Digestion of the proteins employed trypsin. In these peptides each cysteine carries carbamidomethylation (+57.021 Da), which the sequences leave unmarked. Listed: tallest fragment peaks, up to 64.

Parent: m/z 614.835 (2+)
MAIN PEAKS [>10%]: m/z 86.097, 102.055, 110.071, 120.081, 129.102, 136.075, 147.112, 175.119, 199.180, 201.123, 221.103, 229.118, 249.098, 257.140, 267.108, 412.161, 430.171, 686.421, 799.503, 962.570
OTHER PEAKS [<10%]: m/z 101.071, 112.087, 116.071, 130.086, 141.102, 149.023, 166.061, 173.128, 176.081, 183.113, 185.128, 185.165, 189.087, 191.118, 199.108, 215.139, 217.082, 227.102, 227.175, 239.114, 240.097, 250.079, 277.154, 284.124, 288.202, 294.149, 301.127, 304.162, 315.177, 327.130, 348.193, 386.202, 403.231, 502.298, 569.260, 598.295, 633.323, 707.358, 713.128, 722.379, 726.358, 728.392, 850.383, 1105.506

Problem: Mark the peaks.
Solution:
175.119 → y1 +R
403.231 → y3 +LD
502.298 → y4 +V
686.421 → y6 +AI
799.503 → y7 +L
962.570 → y8 +Y
267.108 → b2 +EH
430.171 → b3 +Y
386.202 → y3-NH3
249.098 → b2-H2O
412.161 → b3-H2O
102.055 → a1
239.114 → a2
185.128 → internal-LA
201.123 → internal-LD-CO
229.118 → internal-LD
277.154 → internal-YL
301.127 → internal-HY
348.193 → internal-YLA
86.097 → imm L/I
110.071 → imm H
112.087 → imm R-NH3
136.075 → imm Y

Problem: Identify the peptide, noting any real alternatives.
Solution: EHYLAIVLDR
Probability: 99%
Alternative assignments: n/a
Probable co-eluting peptide: HFLEAHDLEDISEER/3 at m/z 613.95, with y2 304.162, b5 598.295, y5 633.323, b7 850.383, y9 1105.506